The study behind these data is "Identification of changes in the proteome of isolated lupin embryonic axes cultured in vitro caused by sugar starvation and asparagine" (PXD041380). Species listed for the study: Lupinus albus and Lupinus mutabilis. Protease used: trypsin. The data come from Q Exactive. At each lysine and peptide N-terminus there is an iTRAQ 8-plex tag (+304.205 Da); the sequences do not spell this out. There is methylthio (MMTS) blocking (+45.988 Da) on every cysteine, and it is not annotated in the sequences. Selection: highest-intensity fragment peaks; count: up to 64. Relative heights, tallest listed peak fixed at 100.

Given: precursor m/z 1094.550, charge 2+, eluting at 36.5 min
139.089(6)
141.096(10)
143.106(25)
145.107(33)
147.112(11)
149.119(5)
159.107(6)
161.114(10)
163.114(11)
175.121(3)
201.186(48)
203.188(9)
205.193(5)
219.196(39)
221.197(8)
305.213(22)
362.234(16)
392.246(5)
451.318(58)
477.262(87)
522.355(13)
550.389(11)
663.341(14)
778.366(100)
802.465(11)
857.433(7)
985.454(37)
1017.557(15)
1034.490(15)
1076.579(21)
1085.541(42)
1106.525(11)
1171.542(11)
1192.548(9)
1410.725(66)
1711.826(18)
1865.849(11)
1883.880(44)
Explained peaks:
mz,ion
451.318,y1 +K
802.465,y4 +YST
1017.557,y6 +TN
1410.725,y11
1711.826,y13 +WN[+0.9840]
362.234,b1 +G
477.262,b2 +D
663.341,b3 +W
778.366,b4 +N[+0.9840]
1034.490,b8
1171.542,b9 +H
1085.541,prec-H2O++
305.213,cleaved tag
Putative peptide: GDWN[+0.9840]GAGAHTNYSTK
P(correct): 99%
Chemical formula: C81[13C]14H142N26[15N]2O31 | Calculated mass: 2187.0806 Da